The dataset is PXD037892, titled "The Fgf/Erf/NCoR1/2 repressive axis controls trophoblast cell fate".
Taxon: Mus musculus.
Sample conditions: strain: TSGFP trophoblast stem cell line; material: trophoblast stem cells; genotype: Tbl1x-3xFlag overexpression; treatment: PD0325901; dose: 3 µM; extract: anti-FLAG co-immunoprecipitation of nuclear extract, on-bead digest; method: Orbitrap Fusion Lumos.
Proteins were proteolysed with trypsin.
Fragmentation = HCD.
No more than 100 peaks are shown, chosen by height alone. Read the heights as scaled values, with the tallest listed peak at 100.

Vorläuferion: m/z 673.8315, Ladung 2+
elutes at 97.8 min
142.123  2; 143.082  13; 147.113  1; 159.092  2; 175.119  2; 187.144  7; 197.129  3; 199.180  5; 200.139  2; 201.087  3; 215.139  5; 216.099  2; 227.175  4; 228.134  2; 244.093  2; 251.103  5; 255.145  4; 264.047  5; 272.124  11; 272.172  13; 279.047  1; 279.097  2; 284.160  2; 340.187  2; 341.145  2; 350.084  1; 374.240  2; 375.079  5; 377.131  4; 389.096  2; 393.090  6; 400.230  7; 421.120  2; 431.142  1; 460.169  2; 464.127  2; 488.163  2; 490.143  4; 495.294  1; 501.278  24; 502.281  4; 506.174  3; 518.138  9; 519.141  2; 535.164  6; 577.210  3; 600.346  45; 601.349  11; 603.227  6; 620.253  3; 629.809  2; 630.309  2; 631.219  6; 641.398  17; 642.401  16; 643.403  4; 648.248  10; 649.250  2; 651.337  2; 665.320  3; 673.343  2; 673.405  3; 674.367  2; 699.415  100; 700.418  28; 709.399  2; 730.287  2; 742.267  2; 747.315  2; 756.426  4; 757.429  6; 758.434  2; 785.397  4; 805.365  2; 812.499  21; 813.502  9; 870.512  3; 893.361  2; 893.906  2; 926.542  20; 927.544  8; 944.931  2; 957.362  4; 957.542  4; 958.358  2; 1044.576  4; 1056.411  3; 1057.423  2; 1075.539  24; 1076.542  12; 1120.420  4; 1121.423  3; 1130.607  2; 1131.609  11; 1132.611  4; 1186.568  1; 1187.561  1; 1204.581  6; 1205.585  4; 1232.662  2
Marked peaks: 699.415 (y6) | 600.346 (y5) | 700.418 (y6 M+1) | 501.278 (y4) | 1075.539 (y9) | 812.499 (y7) | 926.542 (y8) | 272.172 (y2) | 143.082 (b2) | 1076.542 (y9 M+1) | 601.349 (y5 M+1) | 272.124 (b3) | 648.248 (b6) | 518.138 (b5-NH3) | 813.502 (y7 M+1) | 927.544 (y8 M+1) | 400.230 (y3) | 535.164 (b5) | 1204.581 (y10) | 631.219 (b6-NH3) | 393.090 (int EC(+45.99)N) | 264.047 (int C(+45.99)N) | 375.079 (int EC(+45.99)N-H2O) | 255.145 (y2-NH3) | 502.281 (y4 M+1) | 1205.585 (y10 M+1) | 377.131 (int C(+45.99)NI) | 620.253 (a6) | 506.174 (int EC(+45.99)NI) | 665.320 (precursor-NH3++) | 201.087 (int AE) | 747.315 (b7) | 649.250 (b6 M+1) | 200.139 (int NI-CO) | 175.119 (y1) | 421.120 (b4) | 730.287 (b7-NH3) | 228.134 (int NI) | 464.127 (int AEC(+45.99)N) | 519.141 (b5-NH3 M+1) | 350.084 (int AEC(+45.99)) | 1186.568 (y10-H2O) | 1187.561 (y10-H2O M+1) | 279.047 (int EC(+45.99))
Leading candidate: AAEC(+45.99)NIVVTQPR
Certainty: very strong
Modified residues: methylthio (MMTS) blocking on C4
Chemical formula: C55H95N17O18S2
Theoretical neutral mass: 1345.6482 Da
Precursor mass error: +0.2 ppm
Matched intensity: 70%
Backbone bonds with an ion: 10 of 11
From protein: ATP-dependent RNA helicase A (Dhx9, O70133)
Location: 437-448
Measured neutral mass: 1345.648 Da
Order not shown by the fragments: none
Probable co-eluting peptide: LTSSSIDPGLNIK/2 at m/z 672.87, with 147.113 (y1) | 215.139 (b2) | 374.240 (y3) | 641.398 (y6) | 756.426 (y7) | 1130.607 (y11)